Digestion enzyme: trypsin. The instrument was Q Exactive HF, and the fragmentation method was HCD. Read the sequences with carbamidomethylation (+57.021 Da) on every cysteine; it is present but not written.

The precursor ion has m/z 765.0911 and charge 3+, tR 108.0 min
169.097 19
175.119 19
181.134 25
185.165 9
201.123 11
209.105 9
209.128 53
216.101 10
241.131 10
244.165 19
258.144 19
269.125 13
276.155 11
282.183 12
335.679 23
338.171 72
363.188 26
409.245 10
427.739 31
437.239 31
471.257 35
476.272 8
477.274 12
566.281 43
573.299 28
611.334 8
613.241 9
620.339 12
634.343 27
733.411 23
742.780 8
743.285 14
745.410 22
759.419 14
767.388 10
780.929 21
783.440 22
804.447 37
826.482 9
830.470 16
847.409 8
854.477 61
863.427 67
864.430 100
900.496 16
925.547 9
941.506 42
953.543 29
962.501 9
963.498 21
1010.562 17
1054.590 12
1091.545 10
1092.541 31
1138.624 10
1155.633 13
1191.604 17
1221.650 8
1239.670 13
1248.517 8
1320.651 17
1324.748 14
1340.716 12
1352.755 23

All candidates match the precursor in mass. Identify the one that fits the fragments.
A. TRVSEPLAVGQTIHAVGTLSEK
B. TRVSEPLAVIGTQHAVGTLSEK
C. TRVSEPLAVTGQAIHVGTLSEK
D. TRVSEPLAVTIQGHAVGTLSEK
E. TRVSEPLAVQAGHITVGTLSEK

Chosen: A (TRVSEPLAVGQTIHAVGTLSEK). Looking at matched b and y ions, we get 26 for A, 20 for B, 18 for C, 23 for D and 15 for E.

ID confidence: confident
Marked peaks: 201.123 -> internal LS, 209.105 -> internal HA, 241.131 -> b2-NH3, 258.144 -> y2-H2O, 276.155 -> y2, 282.183 -> internal PLA, 335.679 -> b6++, 363.188 -> y3, 427.739 -> b8++, 471.257 -> y9++, 476.272 -> y4, 477.274 -> b9++, 573.299 -> b5, 611.334 -> b12-H2O++, 620.339 -> b12++, 634.343 -> y6, 733.411 -> y7, 745.410 -> b14++, 759.419 -> p-NH3+++, 780.929 -> b15++, 783.440 -> b7, 804.447 -> y8, 826.482 -> a8, 830.470 -> b16++, 854.477 -> b8, 900.496 -> b18-H2O++, 925.547 -> a9, 941.506 -> y9, 953.543 -> b9, 1010.562 -> b10, 1054.590 -> y10, 1138.624 -> b11, 1155.633 -> y11, 1221.650 -> b12-H2O, 1239.670 -> b12, 1340.716 -> y13, 1352.755 -> b13